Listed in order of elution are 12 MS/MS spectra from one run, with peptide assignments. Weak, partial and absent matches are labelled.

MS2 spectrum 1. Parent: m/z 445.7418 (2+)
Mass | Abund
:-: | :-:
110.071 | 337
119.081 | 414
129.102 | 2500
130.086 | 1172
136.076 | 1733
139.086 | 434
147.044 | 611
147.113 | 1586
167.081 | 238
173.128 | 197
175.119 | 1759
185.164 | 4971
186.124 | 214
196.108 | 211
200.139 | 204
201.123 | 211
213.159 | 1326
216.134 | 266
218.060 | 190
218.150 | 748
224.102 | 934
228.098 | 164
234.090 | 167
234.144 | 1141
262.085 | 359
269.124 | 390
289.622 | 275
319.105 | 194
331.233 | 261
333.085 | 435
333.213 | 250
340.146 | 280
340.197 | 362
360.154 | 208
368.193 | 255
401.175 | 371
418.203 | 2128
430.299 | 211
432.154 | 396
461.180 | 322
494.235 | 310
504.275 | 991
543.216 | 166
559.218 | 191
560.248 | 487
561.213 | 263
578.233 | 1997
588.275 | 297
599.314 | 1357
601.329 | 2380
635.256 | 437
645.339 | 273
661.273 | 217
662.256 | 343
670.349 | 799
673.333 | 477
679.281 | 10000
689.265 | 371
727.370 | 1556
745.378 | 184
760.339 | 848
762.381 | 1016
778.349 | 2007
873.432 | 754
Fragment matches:
y1-H2O	129.102
y1-NH3	130.086
y1	147.113
b2	186.124
y2-H2O	200.139
y2-NH3	201.123
y2	218.150
y3	331.233
y4	430.299
b4	461.180
b5-NH3	543.216
b5	560.248
a6	645.339
b6	673.333
y7	762.381
Proposed peptide: KGC(+57.02)DVLAK
How sure: high, 90%

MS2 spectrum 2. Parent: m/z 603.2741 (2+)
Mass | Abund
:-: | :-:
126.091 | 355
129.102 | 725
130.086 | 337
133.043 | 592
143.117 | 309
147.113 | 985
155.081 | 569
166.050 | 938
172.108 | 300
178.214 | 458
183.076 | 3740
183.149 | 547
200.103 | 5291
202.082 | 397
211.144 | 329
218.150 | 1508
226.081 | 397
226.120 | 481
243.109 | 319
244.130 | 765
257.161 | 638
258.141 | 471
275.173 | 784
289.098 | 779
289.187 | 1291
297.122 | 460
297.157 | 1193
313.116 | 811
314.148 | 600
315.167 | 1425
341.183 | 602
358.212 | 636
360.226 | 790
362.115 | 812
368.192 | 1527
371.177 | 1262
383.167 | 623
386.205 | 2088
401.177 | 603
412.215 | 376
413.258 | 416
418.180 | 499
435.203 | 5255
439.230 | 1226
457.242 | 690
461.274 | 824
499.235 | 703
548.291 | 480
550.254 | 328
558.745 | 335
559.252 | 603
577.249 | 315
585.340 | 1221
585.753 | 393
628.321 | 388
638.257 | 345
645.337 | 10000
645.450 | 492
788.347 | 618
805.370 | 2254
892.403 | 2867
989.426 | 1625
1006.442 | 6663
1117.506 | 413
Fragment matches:
y1-H2O	129.102
y1-NH3	130.086
imm C(cam)	133.043
y1	147.113
a2	172.108
b2-NH3	183.076
int PI-CO	183.149
b2	200.103
int NS	202.082
int PI	211.144
int QN	243.109
y2-H2O	257.161
y2-NH3	258.141
y2	275.173
int C(+57.02)Q	289.098
b3-NH3	297.122
b3	314.148
int NSC(+57.02)	362.115
int C(+57.02)PI	371.177
b4-H2O	383.167
b4	401.177
y3-NH3	418.180
y3	435.203
int PIC(+57.02)Q	499.235
y4	548.291
y9-H2O^2+	558.745
y9-NH3^2+	559.252
y5-NH3	628.321
y5	645.337
y6-NH3	788.347
y6	805.370
y7	892.403
y8-NH3	989.426
y8	1006.442
Proposed peptide: AQNSC(+57.02)PIC(+57.02)QK
How sure: very high, 99%

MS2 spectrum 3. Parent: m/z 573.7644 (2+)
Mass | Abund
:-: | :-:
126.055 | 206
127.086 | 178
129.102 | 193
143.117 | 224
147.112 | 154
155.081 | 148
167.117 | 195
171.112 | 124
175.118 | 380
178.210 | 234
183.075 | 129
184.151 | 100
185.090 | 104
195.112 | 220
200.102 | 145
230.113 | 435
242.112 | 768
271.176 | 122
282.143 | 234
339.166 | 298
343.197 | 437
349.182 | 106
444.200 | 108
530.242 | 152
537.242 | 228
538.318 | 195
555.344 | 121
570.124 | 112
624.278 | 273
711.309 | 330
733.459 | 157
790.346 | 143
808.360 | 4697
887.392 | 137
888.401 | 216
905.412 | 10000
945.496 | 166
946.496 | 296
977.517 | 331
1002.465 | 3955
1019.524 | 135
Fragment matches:
int GP-CO	127.086
int GP	155.081
int PP-CO	167.117
y1	175.118
int PS	185.090
int PP	195.112
b3	242.112
int PPS	282.143
b4	339.166
y3	349.182
y9-H2O^2+	444.200
y11^2+	530.242
y5	537.242
y6	624.278
y7	711.309
y8-H2O	790.346
y8	808.360
y9-H2O	887.392
y9	905.412
y10	1002.465
Proposed peptide: SGPPPSSGMSSR
How sure: very high, 99%

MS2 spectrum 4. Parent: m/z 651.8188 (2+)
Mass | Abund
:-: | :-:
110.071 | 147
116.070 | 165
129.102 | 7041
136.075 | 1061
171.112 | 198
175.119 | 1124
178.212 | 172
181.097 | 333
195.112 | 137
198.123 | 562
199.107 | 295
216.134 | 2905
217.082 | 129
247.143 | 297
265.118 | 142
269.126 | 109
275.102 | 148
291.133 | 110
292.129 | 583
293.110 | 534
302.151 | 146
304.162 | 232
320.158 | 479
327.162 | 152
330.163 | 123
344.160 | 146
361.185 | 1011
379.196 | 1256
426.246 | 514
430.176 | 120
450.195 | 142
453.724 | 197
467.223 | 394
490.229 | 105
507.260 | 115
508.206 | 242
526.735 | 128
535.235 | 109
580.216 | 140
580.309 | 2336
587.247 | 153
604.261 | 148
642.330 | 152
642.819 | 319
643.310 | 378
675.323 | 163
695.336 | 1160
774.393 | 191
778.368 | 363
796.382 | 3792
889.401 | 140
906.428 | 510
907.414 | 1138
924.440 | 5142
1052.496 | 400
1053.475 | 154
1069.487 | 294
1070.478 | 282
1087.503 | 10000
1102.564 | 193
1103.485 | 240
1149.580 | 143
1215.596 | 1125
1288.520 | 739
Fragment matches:
imm Y	136.075
y1	175.119
b2-H2O	198.123
b2-NH3	199.107
b2	216.134
int TD	217.082
int YQ	292.129
y2	304.162
int TDL	330.163
b3-H2O	361.185
b3	379.196
y3-NH3	450.195
y7-H2O^2+	453.724
y3	467.223
b4-NH3	490.229
b4	507.260
int YQTD	508.206
y4	580.309
precursor-H2O^2+	642.819
precursor-NH3^2+	643.310
y5	695.336
y6-H2O	778.368
y6	796.382
y7-H2O	906.428
y7-NH3	907.414
y7	924.440
y8-H2O	1069.487
y8-NH3	1070.478
y8	1087.503
y9	1215.596
Proposed peptide: SKYQTDLYER
How sure: very high, 99%

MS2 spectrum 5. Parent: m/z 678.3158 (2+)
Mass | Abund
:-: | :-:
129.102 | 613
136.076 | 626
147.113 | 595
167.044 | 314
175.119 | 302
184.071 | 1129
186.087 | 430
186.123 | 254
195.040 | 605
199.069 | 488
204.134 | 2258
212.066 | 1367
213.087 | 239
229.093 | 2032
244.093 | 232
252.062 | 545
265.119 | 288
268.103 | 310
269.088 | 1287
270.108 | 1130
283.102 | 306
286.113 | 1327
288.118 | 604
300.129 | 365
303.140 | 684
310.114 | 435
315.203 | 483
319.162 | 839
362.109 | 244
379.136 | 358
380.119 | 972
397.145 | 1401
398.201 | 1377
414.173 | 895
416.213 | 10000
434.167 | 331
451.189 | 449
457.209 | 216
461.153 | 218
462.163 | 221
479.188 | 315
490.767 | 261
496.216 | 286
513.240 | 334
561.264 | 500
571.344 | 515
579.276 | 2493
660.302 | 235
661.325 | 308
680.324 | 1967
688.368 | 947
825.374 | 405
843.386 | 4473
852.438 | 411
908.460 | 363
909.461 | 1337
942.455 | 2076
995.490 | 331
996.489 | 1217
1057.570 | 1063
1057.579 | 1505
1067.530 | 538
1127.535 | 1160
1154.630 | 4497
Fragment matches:
y1-H2O	129.102
imm Y	136.076
y1	147.113
int GQ	186.087
y2-H2O	186.123
y2	204.134
b2-NH3	212.066
int PD	213.087
b2	229.093
int YT	265.119
b3-H2O	268.103
b3-NH3	269.088
int PDG	270.108
b3	286.113
int NGQ	300.129
y3	319.162
b4-NH3	397.145
y4-H2O	398.201
b4	414.173
y4	416.213
b5-NH3	496.216
b5	513.240
y5-H2O	561.264
y5	579.276
y6	680.324
y7-H2O	825.374
y7	843.386
y8	942.455
y10	1127.535
Proposed peptide: NNGQVYTYPDGK
How sure: very high, 99%

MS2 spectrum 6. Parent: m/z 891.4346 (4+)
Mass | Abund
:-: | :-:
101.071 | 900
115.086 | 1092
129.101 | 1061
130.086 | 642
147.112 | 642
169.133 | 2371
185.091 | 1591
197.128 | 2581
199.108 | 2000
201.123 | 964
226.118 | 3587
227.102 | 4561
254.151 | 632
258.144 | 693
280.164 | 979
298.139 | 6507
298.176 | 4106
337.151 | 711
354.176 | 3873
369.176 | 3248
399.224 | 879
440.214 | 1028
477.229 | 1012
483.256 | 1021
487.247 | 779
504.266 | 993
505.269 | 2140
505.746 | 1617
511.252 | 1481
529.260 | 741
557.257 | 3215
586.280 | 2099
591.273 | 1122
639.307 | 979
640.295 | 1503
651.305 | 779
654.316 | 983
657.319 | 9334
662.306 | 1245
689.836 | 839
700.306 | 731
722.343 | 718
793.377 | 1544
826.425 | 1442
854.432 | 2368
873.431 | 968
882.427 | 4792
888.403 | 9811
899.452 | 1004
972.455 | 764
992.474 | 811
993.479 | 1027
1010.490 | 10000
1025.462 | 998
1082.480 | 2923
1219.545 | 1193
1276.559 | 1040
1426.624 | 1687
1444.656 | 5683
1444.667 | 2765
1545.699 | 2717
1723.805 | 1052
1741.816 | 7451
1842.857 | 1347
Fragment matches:
imm Q	101.071
y1-H2O	129.101
y1-NH3	130.086
y1	147.112
int PV-CO	169.133
int PV	197.128
int TP	199.108
int VT	201.123
int PQ	226.118
int PE	227.102
y2-H2O	258.144
int TPV-H2O	280.164
int EAP	298.139
int TPV	298.176
int PQQ	354.176
b7-NH3^2+	369.176
int VTTP	399.224
b4-NH3	440.214
y4	477.229
b9^2+	505.746
int PEAAAA	511.252
int PAGHGH	557.257
b5	586.280
y5	591.273
b6-H2O	639.307
b6-NH3	640.295
int PQQPEA	651.305
b12^2+	654.316
b6	657.319
y6	662.306
b13^2+	689.836
a8	854.432
b8	882.427
y8	888.403
y19^2+	972.455
b9-H2O	992.474
b9	1010.490
y9	1025.462
y10	1082.480
y11	1219.545
y12	1276.559
y14-H2O	1426.624
y14	1444.656
y15	1545.699
y17-H2O	1723.805
y17	1741.816
y18	1842.857
Proposed peptide: KAQEEAPQQPEAAAAVTTPVTPAGHGHPEANSNEK
How sure: very high, 99%

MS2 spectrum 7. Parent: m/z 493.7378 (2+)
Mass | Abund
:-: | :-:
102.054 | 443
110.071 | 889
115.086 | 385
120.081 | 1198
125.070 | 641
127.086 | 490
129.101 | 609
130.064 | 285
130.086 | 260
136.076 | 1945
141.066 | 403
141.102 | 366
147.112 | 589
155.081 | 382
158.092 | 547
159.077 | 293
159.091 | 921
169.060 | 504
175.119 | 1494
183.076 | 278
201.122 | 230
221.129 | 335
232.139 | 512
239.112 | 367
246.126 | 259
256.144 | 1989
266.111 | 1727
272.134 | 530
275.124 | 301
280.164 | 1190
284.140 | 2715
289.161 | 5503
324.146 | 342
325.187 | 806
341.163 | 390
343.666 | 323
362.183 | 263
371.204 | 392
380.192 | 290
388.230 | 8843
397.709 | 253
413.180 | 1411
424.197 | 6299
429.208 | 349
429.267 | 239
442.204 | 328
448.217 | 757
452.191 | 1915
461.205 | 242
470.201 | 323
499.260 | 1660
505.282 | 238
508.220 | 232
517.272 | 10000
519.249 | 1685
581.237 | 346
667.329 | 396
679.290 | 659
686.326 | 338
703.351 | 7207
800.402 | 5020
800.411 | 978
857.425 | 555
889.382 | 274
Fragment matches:
a1	102.054
int GP-CO	127.086
int GP	155.081
y1-NH3	158.092
a2	159.077
imm W	159.091
b2-H2O	169.060
y1	175.119
y2	232.139
int PW-CO	256.144
b3-H2O	266.111
y3-NH3	272.134
int PW	284.140
y3	289.161
int GPW	341.163
y6-NH3^2+	343.666
y4-NH3	371.204
y4	388.230
int PWE	413.180
a4	442.204
b4-H2O	452.191
b4	470.201
y5-H2O	499.260
y5	517.272
b5-H2O	581.237
y6-NH3	686.326
y6	703.351
y7	800.402
y8	857.425
Proposed peptide: EGPWEVGGR
How sure: very high, 99%

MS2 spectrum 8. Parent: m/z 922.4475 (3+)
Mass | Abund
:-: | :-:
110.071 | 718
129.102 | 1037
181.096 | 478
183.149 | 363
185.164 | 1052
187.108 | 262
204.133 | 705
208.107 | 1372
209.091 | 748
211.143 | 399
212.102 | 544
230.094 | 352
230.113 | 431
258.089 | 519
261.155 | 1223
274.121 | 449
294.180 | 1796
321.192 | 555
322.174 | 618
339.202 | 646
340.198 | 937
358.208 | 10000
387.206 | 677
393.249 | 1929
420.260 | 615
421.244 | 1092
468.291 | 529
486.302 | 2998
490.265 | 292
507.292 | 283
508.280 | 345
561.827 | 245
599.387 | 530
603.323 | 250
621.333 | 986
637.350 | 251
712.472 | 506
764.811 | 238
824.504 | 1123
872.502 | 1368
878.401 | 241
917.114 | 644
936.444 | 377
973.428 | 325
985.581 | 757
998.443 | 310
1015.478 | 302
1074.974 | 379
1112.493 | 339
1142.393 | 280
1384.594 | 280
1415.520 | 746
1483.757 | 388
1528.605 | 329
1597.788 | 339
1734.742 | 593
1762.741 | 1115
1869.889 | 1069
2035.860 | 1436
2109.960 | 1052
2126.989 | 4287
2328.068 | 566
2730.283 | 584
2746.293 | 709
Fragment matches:
imm H	110.071
y1-H2O	129.102
int PI-CO	183.149
y2-NH3	187.108
y2	204.133
b2-H2O	208.107
b2-NH3	209.091
int PI	211.143
int NP	212.102
int PC(+57.02)-CO	230.094
int PC(+57.02)	258.089
y3	261.155
int LC(+57.02)	274.121
b3-H2O	321.192
b3-NH3	322.174
b3	339.202
y4-H2O	340.198
y4	358.208
int LC(+57.02)L	387.206
b4-H2O	420.260
b4-NH3	421.244
y5	486.302
b5-H2O	507.292
b5-NH3	508.280
y10^2+	561.827
y6	599.387
b6-H2O	621.333
y7	712.472
y8	872.502
y9	985.581
y19^2+	1015.478
b20-H2O^2+	1074.974
y21-NH3^2+	1112.493
y14	1483.757
y15	1597.788
b17-H2O	1762.741
y18	1869.889
b19-H2O	2035.860
y20-NH3	2109.960
y20	2126.989
y22	2328.068
Proposed peptide: QPIVSNPC(+57.02)GTNNGGC(+57.02)SHLC(+57.02)LIKPGGK
How sure: very high, 99%

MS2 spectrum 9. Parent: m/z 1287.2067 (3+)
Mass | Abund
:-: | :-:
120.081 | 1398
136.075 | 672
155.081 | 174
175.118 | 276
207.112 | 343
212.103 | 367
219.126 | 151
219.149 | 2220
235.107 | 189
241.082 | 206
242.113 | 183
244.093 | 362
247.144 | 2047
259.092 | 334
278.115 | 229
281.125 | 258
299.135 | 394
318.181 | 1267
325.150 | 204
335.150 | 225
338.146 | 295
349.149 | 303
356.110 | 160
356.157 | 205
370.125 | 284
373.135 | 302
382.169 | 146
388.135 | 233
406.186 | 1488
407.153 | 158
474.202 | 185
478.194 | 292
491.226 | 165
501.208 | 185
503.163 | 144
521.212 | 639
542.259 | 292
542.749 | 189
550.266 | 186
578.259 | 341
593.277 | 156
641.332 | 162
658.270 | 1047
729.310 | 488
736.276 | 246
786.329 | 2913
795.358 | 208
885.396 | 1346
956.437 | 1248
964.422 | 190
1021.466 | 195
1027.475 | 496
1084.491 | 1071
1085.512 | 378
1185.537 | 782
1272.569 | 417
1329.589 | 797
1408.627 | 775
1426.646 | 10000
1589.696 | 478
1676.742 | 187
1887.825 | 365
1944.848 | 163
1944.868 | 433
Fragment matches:
imm F	120.081
imm Y	136.075
int GP	155.081
y1	175.118
int AY-CO	207.112
int PN	212.103
a2	219.149
int AY	235.107
int EE-H2O	241.082
int PGS	242.113
int NE	244.093
b2	247.144
int EE	259.092
int YN	278.115
int PNS-H2O	281.125
int PNS	299.135
b3	318.181
y2	335.150
int AYN	349.149
y6-H2O^2+	356.157
int EEE-H2O	370.125
int NEE	373.135
int EEE	388.135
y3	406.186
int YNE	407.153
int AYNE	478.194
int EEED	503.163
y4	521.212
y11^2+	542.749
b5-NH3	578.259
y12^2+	593.277
y5	658.270
y6	729.310
y7	786.329
y16^2+	795.358
y8	885.396
y9	956.437
y10	1027.475
y11	1084.491
y12	1185.537
y13	1272.569
y14	1329.589
y15-H2O	1408.627
y15	1426.646
y16	1589.696
y17	1676.742
y19	1887.825
y20	1944.868
Proposed peptide: FVAYNEEEEEEDC(+57.02)SLAGPNSYPGSTGAAVGAHDAC(+57.02)R
How sure: very high, 99%

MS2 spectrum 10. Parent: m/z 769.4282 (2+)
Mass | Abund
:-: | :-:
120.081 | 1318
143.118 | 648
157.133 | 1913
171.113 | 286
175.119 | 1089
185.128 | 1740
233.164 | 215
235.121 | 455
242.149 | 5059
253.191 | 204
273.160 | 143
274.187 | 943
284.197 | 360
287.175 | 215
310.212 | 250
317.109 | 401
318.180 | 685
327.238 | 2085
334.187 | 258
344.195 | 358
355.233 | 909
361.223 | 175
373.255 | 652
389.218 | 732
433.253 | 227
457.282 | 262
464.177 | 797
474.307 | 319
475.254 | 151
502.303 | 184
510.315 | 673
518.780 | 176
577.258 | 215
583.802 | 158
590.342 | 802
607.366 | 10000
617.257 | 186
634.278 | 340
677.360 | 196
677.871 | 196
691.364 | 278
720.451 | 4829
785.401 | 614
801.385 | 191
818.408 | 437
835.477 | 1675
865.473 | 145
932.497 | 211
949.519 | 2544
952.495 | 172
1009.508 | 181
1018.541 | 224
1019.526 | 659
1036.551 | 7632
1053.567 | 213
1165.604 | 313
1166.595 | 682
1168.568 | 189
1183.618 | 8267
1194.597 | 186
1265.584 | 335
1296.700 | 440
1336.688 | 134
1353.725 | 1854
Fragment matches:
imm F	120.081
int LG-CO	143.118
a2	157.133
int LG	171.113
y1	175.119
b2	185.128
int PH	235.121
b3	242.149
y2	274.187
int LGL	284.197
int SND	317.109
int GLF	318.180
a4	327.238
int PHV	334.187
b4	355.233
y3	373.255
int PHVV	433.253
int FSND	464.177
a5	474.307
b5	502.303
y4	510.315
y9^2+	518.780
y10-NH3^2+	583.802
y5-NH3	590.342
y5	607.366
y12^2+	677.360
y6	720.451
b8	818.408
y7	835.477
y8-NH3	932.497
y8	949.519
y9-H2O	1018.541
y9-NH3	1019.526
y9	1036.551
b11	1165.604
y10-NH3	1166.595
y10	1183.618
y11	1296.700
y12-NH3	1336.688
y12	1353.725
Proposed peptide: ALGLFSNDIPHVVR
How sure: very high, 99%

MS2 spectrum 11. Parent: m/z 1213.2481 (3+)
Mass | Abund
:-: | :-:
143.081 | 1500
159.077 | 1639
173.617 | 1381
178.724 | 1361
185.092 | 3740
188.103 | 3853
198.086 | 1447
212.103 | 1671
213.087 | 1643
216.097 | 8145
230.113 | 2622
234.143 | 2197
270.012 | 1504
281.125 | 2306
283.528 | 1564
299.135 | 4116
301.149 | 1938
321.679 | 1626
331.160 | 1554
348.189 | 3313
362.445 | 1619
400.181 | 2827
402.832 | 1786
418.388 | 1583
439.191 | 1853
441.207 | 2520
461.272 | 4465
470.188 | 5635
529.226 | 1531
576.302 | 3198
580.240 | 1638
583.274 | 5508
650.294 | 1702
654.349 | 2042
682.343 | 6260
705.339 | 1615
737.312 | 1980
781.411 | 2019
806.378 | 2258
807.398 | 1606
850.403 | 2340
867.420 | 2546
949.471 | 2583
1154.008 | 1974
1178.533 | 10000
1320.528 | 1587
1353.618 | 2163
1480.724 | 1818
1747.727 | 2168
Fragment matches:
a2	188.103
b2-H2O	198.086
int TGA-H2O	212.103
b2	216.097
int TGA	230.113
y2	234.143
b3-H2O	299.135
int ASAA	301.149
y3-NH3	331.160
y3	348.189
b4-H2O	400.181
y4	461.272
b6-NH3	529.226
y5	576.302
y6	705.339
y7	806.378
y11	1178.533
Proposed peptide: NTTTGASAAAVASLVSGPLSHSASFSSPMGSTEDLNSK
How sure: low, 60%
Competing matches: something else, low, 40%

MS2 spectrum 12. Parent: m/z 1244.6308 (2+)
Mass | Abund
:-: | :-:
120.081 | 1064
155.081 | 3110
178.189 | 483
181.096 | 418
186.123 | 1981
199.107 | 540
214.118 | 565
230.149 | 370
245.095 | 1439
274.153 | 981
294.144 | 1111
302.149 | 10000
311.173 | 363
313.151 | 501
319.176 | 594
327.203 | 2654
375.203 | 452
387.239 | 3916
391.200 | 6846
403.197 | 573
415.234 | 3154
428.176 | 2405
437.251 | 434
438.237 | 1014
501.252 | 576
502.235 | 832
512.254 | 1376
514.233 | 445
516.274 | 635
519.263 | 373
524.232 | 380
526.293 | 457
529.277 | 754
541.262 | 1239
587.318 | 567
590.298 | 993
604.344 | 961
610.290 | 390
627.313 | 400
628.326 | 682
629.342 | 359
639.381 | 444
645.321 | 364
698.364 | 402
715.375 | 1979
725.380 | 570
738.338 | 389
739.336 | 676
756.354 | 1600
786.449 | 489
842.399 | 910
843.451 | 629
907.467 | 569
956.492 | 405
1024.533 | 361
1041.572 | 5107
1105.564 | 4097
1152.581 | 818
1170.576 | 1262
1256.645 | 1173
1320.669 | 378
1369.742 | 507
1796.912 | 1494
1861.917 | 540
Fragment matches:
imm F	120.081
a2	186.123
b2	214.118
y2-CH4SO	230.149
y2	294.144
int PGF	302.149
b3	311.173
int PTN	313.151
y3-CH4SO	327.203
y3	391.200
int PTGF	403.197
int PGFL	415.234
int PTND	428.176
y4-H2O	501.252
y4-NH3	502.235
y4	519.263
int PTNDL	541.262
int PTGFLA	587.318
y5	590.298
y6-CH4SO	639.381
y7-CH4SO	786.449
y8	907.467
y10-CH4SO	1041.572
y10	1105.564
y12	1320.669
y13-CH4SO	1369.742
y17-CH4SO	1796.912
Proposed peptide: NVPGFLPTNDLSQPTGFLAQPM(+15.99)K
How sure: high, 90%

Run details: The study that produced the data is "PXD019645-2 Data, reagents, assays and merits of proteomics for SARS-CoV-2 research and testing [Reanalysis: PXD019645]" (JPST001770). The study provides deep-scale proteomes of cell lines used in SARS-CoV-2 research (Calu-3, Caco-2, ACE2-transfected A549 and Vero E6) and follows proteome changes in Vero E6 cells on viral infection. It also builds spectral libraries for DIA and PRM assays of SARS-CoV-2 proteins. Cell line proteomes, deep-scale with peptide fractionation; LC-MS/MS on an Orbitrap Fusion Lumos; reanalysed with MaxQuant. Digestion protease: trypsin. Instrument: Orbitrap Fusion Lumos.